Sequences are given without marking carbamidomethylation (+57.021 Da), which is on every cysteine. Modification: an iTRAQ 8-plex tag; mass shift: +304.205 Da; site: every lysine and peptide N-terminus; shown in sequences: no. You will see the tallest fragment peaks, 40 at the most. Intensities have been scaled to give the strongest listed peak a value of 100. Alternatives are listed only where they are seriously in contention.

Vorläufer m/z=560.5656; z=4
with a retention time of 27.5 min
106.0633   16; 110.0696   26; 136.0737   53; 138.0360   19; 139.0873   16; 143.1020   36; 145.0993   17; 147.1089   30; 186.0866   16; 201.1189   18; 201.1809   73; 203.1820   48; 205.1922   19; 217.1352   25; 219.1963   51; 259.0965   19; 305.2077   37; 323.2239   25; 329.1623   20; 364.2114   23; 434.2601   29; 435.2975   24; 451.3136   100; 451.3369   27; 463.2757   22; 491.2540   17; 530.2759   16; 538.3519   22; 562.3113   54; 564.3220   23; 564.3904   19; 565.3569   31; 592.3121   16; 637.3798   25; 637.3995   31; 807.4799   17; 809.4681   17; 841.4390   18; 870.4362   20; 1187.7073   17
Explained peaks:
434.26	b1
451.31	y1
463.28	a2
562.31	b3
637.38	y3
807.48	y5
Best hit: EGAITGGPAFVQAVGEK
Estimated confidence: very likely
Modifications: only the fixed ones
Chemical formula: C86[13C]14H163N25[15N]2O30
Error: -6.1 ppm
Matched intensity: 22%
Bond coverage: 5 of 16
Neutral mass: 2238.233 Da
Order taken from the database: G2-A3, I4-Q12, A13-V14, G15-E16

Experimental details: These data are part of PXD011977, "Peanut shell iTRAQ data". Sample: Arachis hypogaea. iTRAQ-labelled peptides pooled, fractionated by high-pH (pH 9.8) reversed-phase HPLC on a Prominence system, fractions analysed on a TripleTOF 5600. Experimental condition: run type: fraction series; material: shell; extract: high-pH reversed-phase peptide fraction; itraq channels: mixed treatment conditions. The proteins were cleaved with trypsin. The experiment used TripleTOF 5600 as its mass spectrometer.